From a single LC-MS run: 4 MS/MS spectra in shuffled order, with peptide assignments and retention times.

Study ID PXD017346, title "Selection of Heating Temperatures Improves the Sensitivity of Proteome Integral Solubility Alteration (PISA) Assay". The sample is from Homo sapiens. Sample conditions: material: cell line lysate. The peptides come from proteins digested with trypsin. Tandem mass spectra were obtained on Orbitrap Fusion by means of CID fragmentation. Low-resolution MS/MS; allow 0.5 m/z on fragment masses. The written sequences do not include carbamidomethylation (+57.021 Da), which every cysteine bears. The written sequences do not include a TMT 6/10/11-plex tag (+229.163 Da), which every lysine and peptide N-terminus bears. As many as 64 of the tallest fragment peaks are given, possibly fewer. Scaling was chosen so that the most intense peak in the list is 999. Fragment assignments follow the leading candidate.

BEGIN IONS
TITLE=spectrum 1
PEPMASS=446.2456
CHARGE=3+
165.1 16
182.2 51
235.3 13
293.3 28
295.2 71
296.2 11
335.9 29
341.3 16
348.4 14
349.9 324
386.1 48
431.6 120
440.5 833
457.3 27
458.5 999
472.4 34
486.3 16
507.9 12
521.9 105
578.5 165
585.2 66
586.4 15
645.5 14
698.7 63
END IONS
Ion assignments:
| m/z | ion |
|---|---|
| 182.2 | y1+ +Y |
| 295.2 | y2+ +L |
| 645.5 | y5+ +NHV |
| 458.5 | b2+ +LD |
| 472.4 | b6++ |
| 521.9 | b7++ +V |
| 578.5 | b8++ +L |
| 386.1 | b8+++ |
| 431.6 | y7-H2O++ |
Sequence: LDPHNHVLY - 99%
Eluted at 10.5 min

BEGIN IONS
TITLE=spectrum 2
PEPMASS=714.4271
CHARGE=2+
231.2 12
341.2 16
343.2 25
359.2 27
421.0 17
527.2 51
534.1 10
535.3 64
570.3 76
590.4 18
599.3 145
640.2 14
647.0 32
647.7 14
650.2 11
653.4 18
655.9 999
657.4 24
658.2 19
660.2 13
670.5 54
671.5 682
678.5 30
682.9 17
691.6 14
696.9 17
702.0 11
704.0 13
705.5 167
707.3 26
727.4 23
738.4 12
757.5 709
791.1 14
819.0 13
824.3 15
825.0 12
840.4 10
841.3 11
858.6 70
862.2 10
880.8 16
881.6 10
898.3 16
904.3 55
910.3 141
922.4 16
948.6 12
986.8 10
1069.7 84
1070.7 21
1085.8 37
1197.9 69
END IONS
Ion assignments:
| m/z | ion |
|---|---|
| 359.2 | y3+ +QLV |
| 757.5 | y7+ |
| 858.6 | y8+ +T |
| 1085.8 | y10+ +QV |
| 343.2 | b1+ +I |
| 570.3 | b3+ +QV |
| 671.5 | b4+ +T |
| 1069.7 | b8+ |
| 1197.9 | b9+ +Q |
| 705.5 | precursor-H2O++ |
| 1070.7 | b8+ isotope |
Sequence: IQVTPPGFQLV - 99%
Eluted at 54.5 min

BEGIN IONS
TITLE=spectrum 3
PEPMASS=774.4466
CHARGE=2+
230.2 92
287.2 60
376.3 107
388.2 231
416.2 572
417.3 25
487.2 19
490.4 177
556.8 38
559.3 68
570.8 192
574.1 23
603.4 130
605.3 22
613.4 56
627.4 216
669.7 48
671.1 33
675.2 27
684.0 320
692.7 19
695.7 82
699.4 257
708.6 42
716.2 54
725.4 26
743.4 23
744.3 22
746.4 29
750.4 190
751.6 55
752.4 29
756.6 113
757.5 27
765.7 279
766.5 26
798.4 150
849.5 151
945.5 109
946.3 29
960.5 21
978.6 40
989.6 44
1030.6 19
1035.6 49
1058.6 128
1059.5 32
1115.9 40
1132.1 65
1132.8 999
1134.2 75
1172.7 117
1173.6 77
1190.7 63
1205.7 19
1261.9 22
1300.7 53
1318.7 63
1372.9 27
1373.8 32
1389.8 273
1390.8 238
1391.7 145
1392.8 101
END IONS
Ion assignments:
| m/z | ion |
|---|---|
| 376.3 | y1+ +K |
| 490.4 | y2+ +N |
| 603.4 | y3+ +I |
| 750.4 | y4+ +F |
| 849.5 | y5+ +V |
| 978.6 | y6+ +E |
| 1035.6 | y7+ +G |
| 1132.8 | y8+ +P |
| 287.2 | b1+ +G |
| 416.2 | b2+ +E |
| 699.4 | b5+ +PGE |
| 798.4 | b6+ +V |
| 945.5 | b7+ +F |
| 1058.6 | b8+ +I |
| 1172.7 | b9+ +N |
| 960.5 | y6-H2O+ |
| 388.2 | a2+ |
| 1030.6 | a8+ |
| 765.7 | precursor-H2O++ |
| 417.3 | b2+ isotope |
| 751.6 | y4+ isotope |
| 1059.5 | b8+ isotope |
| 1173.6 | b9+ isotope |
Sequence: GEPGEVFINK - 99%
Eluted at 18.2 min

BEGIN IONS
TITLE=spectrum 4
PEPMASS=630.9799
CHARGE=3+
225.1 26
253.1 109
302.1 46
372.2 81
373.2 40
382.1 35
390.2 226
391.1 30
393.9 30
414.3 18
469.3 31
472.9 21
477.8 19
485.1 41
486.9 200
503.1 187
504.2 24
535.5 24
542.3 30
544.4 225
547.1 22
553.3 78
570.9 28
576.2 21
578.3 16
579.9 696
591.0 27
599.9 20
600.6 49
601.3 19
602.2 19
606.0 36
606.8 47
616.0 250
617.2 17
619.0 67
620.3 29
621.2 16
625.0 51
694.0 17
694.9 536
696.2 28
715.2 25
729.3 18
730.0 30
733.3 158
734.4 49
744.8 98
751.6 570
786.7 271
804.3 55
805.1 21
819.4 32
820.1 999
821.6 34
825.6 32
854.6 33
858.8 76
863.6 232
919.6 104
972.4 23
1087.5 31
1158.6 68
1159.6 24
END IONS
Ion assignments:
| m/z | ion |
|---|---|
| 253.1 | y2+ +SF |
| 390.2 | y3+ +H |
| 503.1 | y4+ +L |
| 733.3 | y6+ +VM |
| 804.3 | y7+ +A |
| 919.6 | y8+ +D |
| 553.3 | y9++ +W |
| 414.3 | b2+ +AL |
| 542.3 | b3+ +Q |
| 972.4 | b6+ +DEW |
| 486.9 | b6++ |
| 1087.5 | b7+ +D |
| 1158.6 | b8+ +A |
| 579.9 | b8++ |
| 694.9 | b10++ +VM |
| 751.6 | b11++ +L |
| 820.1 | b12++ +H |
| 863.6 | b13++ +S |
| 372.2 | y3-H2O+ |
| 544.4 | b7++ or y9-H2O++ |
| 391.1 | y3+ isotope |
| 504.2 | y4+ isotope |
| 734.4 | y6+ isotope |
| 805.1 | y7+ isotope |
| 1159.6 | b8+ isotope |
Sequence: ALQDEWDAVMLHSF - 99%
Eluted at 58.8 min